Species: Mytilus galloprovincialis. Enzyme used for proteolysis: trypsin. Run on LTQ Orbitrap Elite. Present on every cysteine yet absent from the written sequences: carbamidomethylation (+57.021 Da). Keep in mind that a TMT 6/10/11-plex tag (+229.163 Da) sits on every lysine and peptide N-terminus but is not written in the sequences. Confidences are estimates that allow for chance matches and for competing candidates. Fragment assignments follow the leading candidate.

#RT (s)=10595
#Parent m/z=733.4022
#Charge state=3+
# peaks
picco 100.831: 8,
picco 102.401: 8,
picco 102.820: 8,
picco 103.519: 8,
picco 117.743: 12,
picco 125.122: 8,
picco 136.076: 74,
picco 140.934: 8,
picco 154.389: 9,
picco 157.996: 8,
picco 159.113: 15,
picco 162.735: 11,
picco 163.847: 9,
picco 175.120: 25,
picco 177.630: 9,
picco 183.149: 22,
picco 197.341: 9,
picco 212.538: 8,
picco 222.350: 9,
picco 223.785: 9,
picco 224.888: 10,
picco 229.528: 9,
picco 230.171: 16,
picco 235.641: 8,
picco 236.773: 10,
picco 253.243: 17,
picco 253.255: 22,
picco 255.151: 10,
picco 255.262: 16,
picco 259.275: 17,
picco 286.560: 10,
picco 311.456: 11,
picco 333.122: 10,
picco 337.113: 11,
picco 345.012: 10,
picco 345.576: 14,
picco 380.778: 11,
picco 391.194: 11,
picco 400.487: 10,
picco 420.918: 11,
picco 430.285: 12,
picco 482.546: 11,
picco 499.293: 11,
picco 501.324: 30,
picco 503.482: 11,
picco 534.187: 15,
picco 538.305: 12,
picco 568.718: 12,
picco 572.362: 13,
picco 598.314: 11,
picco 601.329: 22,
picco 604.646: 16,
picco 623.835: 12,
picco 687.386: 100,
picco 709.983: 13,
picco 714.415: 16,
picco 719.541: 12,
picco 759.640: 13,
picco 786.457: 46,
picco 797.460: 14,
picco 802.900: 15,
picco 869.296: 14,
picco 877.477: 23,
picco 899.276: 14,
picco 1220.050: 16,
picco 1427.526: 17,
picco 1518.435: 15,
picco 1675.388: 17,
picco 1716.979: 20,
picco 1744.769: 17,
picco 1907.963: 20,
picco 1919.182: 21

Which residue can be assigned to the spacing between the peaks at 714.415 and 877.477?
The difference is 163.062, which corresponds to tyrosine (Y), residue mass 163.063.

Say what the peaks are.
175.120 = y1; 391.194 = y3; 601.329 = y5; 714.415 = y6; 877.477 = y7; 430.285 = b2; 501.324 = b3; 572.362 = b4; 687.386 = b5; 786.457 = b6; 136.076 = imm(Y); 230.171 = intact tag

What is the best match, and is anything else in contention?
1) SLAADVYSVSVYIPLSER (99%)